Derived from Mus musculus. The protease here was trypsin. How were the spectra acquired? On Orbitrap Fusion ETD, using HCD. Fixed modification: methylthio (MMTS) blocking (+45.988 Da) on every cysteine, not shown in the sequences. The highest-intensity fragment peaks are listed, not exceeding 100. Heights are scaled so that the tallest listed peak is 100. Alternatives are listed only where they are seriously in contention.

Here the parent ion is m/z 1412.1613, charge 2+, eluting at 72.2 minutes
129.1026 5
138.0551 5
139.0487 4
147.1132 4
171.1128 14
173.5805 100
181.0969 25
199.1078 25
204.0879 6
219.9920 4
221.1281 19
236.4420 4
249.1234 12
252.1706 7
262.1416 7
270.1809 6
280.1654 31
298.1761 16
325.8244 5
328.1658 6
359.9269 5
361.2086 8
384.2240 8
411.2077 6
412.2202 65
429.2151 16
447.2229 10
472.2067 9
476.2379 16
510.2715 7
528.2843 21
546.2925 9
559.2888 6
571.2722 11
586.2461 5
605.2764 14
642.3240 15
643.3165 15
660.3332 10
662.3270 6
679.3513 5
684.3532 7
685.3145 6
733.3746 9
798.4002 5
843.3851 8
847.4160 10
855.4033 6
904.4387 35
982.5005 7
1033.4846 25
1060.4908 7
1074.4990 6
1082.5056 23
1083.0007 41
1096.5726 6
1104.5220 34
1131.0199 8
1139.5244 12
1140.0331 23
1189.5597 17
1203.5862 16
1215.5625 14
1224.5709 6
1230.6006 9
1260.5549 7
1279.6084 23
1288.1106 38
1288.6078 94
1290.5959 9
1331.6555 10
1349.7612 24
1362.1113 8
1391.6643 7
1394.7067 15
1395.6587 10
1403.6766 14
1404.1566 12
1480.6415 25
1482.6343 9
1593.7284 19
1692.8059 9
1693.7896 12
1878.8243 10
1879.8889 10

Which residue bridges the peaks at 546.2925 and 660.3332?
The gap is 114.0407, which matches asparagine (N), residue mass 114.0429.

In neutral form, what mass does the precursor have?
With 1.00728 as the proton mass, (m/z − 1.00728) × 2 = 2822.308 Da.

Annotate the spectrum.
y1 +K 147.1132 | y2 +D 262.1416 | y3 +V 361.2086 | y4 +D 476.2379 | y5 +E 605.2764 | y6 +K 733.3746 | y7 +N 847.4160 | y8 +G 904.4387 | y9 +E 1033.4846 | y10 +A 1104.5220 | y11 +V 1203.5862 | y12 +Q 1331.6555 | y13 +C 1480.6415 | y14 +I 1593.7284 | y15 +V 1692.8059 | y20^2+ 1082.5056 | y21^2+ +N 1139.5244 | y24^2+ +PTV 1288.1106 | b2 +TF 249.1234 | b4 +PT 447.2229 | b5 +V 546.2925 | b6 +N 660.3332 | b12 1230.6006 | y1-H2O 129.1026 | y21-NH3^2+ 1131.0199 | y24-NH3^2+ 1279.6084 | b3-H2O 328.1658 | b4-H2O 429.2151 | b5-H2O 528.2843 | b6-H2O 642.3240 | b6-NH3 643.3165 | a2 221.1281 | internal-PTV-H2O 280.1654 | internal-PTV 298.1761 | internal-PTVN 412.2202 | internal-PSTGE 472.2067 | internal-PSTGEV 571.2722 | y20^2+ iso1 1083.0007 | y21^2+ iso1 1140.0331 | y24^2+ iso1 1288.6078

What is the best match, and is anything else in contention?
1. TFPTVNPSTGEVICQVAEGNKEDVDK: confident

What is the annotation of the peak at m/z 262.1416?
The signal at m/z 262.1416 is annotated y2: the last 2 residues (DK), charge 1+.